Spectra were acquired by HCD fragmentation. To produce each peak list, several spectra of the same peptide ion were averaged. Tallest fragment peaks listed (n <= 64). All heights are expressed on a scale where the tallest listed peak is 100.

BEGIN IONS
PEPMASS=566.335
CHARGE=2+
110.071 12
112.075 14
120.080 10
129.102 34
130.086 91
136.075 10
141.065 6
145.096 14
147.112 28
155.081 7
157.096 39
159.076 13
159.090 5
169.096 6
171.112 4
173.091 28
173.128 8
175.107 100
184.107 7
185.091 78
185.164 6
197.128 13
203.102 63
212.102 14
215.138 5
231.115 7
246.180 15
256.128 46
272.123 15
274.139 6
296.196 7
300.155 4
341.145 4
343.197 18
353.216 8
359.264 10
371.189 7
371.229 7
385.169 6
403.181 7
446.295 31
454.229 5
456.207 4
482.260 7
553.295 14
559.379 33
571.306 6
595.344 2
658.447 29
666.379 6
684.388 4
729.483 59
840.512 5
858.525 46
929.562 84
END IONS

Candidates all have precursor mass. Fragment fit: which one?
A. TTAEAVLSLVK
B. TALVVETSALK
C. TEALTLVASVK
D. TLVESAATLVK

TTAEAVLSLVK (A).

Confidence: confident
Marked peaks:
y1-H2O: 129.102
y1-NH3: 130.086
TA-CO internal: 145.096
y1: 147.112
TA-H2O internal: 155.081
AV internal: 171.112
TA internal: 173.091
a2: 175.107
b2-H2O: 185.091
b2: 203.102
y2: 246.180
b3-H2O: 256.128
AEA internal: 272.123
b3: 274.139
EAV internal: 300.155
y3: 359.264
AEAV internal: 371.189
AVLS internal: 371.229
b4-H2O: 385.169
b4: 403.181
y4: 446.295
b5-H2O: 456.207
y5: 559.379
y6: 658.447
y7: 729.483
y8-H2O: 840.512
y8: 858.525
y9: 929.562